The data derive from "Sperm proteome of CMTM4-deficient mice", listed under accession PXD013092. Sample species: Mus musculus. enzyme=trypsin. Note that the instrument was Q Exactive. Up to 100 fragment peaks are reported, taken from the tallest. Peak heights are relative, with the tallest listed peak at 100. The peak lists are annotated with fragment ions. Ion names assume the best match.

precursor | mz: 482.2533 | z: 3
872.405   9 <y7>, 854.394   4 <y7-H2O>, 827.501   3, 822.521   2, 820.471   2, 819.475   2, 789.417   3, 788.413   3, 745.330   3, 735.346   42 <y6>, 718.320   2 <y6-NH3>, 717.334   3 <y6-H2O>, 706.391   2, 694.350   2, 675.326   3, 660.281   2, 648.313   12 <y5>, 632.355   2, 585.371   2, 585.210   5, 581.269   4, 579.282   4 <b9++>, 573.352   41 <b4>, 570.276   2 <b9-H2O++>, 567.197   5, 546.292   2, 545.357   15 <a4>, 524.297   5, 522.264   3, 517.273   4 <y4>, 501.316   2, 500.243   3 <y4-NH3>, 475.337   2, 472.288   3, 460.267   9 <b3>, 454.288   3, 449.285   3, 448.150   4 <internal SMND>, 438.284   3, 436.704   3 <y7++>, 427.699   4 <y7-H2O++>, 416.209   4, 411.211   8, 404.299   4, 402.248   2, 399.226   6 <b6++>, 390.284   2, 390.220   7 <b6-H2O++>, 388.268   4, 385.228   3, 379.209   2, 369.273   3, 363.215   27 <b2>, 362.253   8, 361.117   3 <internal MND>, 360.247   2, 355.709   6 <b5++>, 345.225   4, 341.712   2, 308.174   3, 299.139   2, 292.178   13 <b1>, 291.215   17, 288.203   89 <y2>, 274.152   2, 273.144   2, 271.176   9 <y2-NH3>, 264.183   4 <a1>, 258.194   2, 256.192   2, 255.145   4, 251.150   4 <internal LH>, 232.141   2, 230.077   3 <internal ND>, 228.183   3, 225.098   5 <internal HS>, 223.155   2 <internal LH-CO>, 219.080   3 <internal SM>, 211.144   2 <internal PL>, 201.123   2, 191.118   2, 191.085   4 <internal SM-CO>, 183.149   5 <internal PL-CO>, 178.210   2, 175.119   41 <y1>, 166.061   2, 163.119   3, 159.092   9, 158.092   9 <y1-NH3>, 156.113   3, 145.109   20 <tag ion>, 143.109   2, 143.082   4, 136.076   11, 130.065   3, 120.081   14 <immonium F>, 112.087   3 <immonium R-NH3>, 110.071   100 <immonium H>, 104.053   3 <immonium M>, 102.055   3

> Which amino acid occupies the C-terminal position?
R (arginine).

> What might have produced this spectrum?
[+144.1021]-FAPLHSMNDLR - secure, 99%

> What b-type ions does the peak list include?
b1, b2, b3, b4, b5, b6 and b9.